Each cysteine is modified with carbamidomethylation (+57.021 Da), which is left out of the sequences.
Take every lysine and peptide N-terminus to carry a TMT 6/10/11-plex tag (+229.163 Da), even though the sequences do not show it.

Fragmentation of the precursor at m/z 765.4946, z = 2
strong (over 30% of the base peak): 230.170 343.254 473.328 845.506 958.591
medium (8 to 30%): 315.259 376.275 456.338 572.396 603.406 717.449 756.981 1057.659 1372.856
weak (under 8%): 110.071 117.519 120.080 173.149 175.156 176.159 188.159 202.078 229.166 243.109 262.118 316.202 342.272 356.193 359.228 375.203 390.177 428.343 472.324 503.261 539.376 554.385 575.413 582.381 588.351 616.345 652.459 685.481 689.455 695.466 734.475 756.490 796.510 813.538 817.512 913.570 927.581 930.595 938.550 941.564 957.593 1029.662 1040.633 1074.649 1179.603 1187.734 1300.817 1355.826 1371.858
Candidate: ILFNQIVPK (prob. 0.99)
Chemical formula: C68[13C]8H126N14[15N]2O16
Theoretical neutral mass: 1528.9747 Da
Share of listed intensity explained: 88%
Backbone bonds with an ion: 8 of 8
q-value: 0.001
Precursor neutral mass: 1528.975 Da
Order not fixed by the main ion series: none
Assignments: 376.28 (y1) | 473.33 (y2) | 572.40 (y3) | 685.48 (y4) | 813.54 (y5) | 927.58 (y6) | 1074.65 (y7) | 1187.73 (y8) | 343.25 (b1) | 456.34 (b2) | 603.41 (b3) | 717.45 (b4) | 845.51 (b5) | 958.59 (b6) | 1057.66 (b7) | 554.39 (y3-H2O) | 796.51 (y5-NH3) | 941.56 (b6-NH3) | 1040.63 (b7-NH3) | 315.26 (a1) | 428.34 (a2) | 575.41 (a3) | 689.46 (a4) | 817.51 (a5) | 930.60 (a6) | 1029.66 (a7) | 756.49 (p-H2O²⁺) | 756.98 (p-NH3²⁺) | 243.11 (int(NQ)) | 262.12 (int(FN)) | 356.19 (int(NQI)) | 375.20 (int(LFN)) | 390.18 (int(FNQ)) | 503.26 (int(LFNQ)) | 120.08 (Imm-F) | 230.17 (whole tag)

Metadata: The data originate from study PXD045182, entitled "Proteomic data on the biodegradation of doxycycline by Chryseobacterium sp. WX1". Species sampled: Chryseobacterium sp. P567. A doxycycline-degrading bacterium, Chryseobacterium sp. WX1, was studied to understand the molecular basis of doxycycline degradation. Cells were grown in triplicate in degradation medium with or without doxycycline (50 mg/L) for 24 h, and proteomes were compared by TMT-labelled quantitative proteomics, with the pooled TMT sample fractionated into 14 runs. Sample details: strain: WX1; material: cells; time: 24 h; medium: doxycycline degradation medium. Enzyme used for proteolysis: trypsin. Instrument and fragmentation method: Orbitrap Exploris 480, HCD.